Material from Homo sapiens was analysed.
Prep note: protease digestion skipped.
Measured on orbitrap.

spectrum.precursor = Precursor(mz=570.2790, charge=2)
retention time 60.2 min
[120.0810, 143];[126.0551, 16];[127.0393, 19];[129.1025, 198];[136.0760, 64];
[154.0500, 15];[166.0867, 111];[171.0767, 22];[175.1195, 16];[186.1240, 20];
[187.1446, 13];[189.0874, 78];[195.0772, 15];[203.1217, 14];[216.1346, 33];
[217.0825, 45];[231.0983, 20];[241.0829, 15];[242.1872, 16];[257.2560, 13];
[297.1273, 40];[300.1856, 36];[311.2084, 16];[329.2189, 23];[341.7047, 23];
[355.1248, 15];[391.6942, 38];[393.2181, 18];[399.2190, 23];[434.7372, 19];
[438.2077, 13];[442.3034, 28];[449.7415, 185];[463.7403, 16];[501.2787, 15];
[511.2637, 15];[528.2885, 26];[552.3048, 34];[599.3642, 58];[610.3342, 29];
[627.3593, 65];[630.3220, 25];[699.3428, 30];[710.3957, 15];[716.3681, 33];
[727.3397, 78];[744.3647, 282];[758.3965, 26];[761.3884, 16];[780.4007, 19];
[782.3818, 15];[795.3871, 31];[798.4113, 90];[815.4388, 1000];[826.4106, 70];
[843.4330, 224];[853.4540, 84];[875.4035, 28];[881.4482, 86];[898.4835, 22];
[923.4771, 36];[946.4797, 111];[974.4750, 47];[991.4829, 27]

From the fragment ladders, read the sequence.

The precursor appears at m/z 570.2790 with charge 2+; its neutral mass is 1138.543 Da.

Series: y; read from: C-terminus; start: water plus a proton (19.018):
y1 166.0867: +147.0689 = F
y2 297.1273: +131.0406 = M
y(n) 795.3871: +498.2598 = an unread stretch
y(n) 923.4771: +128.0900 = K
Subtract the last y ion from the whole peptide (MH+): 216.07 = maybe C + L/I, or D + T, or E + S; order not shown

b ladder, read from the N-terminal end, beginning with a proton (1.007):
b2 217.0825: +216.0752 = maybe C + L/I, or D + T, or E + S; order not shown
b4 501.2787: +284.1962 = maybe K + R; order not shown
b5 630.3220: +129.0433 = E
b6 744.3647: +114.0427 = N
b7 843.4330: +99.0683 = V
b8 974.4750: +131.0420 = M
MH+ less water exceeds the last b ion by 147.07, corresponding to F

b 501.2787 plus y 795.3871 differs from the neutral mass plus two protons by 156.11 = R

Combined: <216.0752>KRENVMF. These steps give only the mass of each gap.

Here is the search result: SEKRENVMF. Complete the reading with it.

SE weighs 216.075, for the gap of 216.0752.
Peptide mass: 1138.544 Da (calculated).

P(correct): 0.99
Marked peaks: 166.09 -> y1, 297.13 -> y2, 795.39 -> y6, 923.48 -> y7, 217.08 -> b2, 501.28 -> b4, 630.32 -> b5, 744.36 -> b6, 843.43 -> b7, 974.48 -> b8, 727.34 -> b6-NH3, 826.41 -> b7-NH3, 189.09 -> a2, 716.37 -> a6, 815.44 -> a7, 946.48 -> a8, 528.29 -> int. KREN, 120.08 -> immonium F